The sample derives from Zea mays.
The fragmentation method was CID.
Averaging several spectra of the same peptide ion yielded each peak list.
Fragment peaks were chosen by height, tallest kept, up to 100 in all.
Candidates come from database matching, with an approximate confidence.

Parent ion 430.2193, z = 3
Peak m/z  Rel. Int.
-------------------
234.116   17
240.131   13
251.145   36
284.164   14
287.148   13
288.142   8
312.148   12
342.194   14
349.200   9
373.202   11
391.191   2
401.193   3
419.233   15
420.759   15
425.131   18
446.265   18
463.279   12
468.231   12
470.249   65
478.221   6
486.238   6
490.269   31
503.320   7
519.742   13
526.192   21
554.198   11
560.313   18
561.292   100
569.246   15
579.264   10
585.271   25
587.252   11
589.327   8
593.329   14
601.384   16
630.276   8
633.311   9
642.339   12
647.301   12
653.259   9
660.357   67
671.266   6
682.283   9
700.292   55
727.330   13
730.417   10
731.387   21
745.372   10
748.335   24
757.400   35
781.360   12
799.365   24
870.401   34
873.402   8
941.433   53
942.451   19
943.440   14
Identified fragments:
240.131	internal-PAA
251.145	b2
284.164	y2
391.191	y6-H2O++
401.193	b8-H2O++
419.233	b4
470.249	y3
490.269	b5
519.742	y9++
554.198	internal-DDWH
569.246	internal-PAAVDD
579.264	y10-H2O++
585.271	y4
589.327	b6
682.283	y5-H2O
700.292	y5
781.360	y6-H2O
799.365	y6
870.401	y7
941.433	y8
942.451	y8 iso1
943.440	y8 iso2
Top hit: LHPAAVDDWHK
Reliability: 0.99
Other possibilities: none close
Molecular formula: C59H85N17O16; Calculated mass: 1287.6360 Da; Backbone bonds with an ion: 8 of 10